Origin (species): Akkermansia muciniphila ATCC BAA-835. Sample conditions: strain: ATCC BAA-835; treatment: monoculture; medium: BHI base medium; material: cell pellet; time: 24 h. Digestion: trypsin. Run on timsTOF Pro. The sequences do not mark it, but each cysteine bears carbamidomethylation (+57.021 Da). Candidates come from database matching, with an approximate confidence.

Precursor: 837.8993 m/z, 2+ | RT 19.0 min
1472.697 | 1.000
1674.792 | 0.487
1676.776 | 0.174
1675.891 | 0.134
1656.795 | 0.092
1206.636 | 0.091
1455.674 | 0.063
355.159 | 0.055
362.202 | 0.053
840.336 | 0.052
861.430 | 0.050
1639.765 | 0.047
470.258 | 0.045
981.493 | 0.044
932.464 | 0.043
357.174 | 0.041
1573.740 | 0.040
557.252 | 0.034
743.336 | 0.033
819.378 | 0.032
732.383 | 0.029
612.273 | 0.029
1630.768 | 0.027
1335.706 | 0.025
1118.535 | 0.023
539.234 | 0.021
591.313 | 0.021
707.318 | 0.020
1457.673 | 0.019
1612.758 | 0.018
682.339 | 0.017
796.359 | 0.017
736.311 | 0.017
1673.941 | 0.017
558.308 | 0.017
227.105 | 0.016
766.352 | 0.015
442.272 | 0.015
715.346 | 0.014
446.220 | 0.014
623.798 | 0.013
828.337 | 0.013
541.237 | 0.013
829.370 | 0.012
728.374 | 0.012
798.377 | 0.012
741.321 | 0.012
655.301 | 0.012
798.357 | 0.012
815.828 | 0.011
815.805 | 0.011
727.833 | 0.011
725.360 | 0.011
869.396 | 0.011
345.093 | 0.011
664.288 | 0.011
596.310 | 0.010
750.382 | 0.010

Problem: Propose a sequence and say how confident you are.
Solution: TTPEQWAEQLENTK
Conf.: high, 99%

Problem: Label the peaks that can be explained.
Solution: 355.16 (internal-PEQ); 357.17 (internal-LEN); 362.20 (y3); 541.24 (internal-PEQW); 557.25 (b5); 612.27 (internal-PEQWA); 623.80 (y10^2+); 732.38 (y6); 741.32 (internal-PEQWAE); 743.34 (b6); 796.36 (b7-H2O); 861.43 (y7); 932.46 (y8); 1118.54 (y9); 1455.67 (y12-NH3); 1472.70 (y12); 1573.74 (y13); 1674.79 (precursor)